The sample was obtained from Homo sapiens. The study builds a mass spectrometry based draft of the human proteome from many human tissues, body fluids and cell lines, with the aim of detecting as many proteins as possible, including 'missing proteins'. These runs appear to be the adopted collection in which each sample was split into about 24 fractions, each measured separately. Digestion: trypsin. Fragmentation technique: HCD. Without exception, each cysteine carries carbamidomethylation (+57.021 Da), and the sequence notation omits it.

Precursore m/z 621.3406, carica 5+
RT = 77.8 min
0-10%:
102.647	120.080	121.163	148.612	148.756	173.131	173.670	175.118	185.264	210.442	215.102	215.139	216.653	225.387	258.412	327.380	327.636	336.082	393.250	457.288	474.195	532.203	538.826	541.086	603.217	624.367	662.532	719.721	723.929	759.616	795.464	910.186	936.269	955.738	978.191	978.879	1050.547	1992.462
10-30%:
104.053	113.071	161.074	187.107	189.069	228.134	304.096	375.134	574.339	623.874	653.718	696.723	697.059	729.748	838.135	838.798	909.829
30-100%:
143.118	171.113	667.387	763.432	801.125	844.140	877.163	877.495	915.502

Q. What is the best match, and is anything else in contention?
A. VAGMDVELTVEERNLLSVAYKNVIGARR
Estimated probability: 0.99

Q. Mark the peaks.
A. 104.053 = immonium M, 143.118 = a2, 161.074 = internal GM-CO, 171.113 = b2, 175.118 = y1, 187.107 = internal SV, 189.069 = internal GM, 215.102 = internal DV, 215.139 = internal LT, 228.134 = b3, 304.096 = internal GMD, 375.134 = internal AGMD, 457.288 = y8++, 574.339 = y10++, 623.874 = y11++, 653.718 = y17+++, 667.387 = y12++, 696.723 = y18+++, 697.059 = y18+++ iso1, 723.929 = y13++, 729.748 = y19+++, 763.432 = y20+++, 801.125 = y21+++, 844.140 = y22+++, 877.163 = y23+++, 877.495 = y23+++ iso1, 915.502 = y24+++, 978.191 = y26+++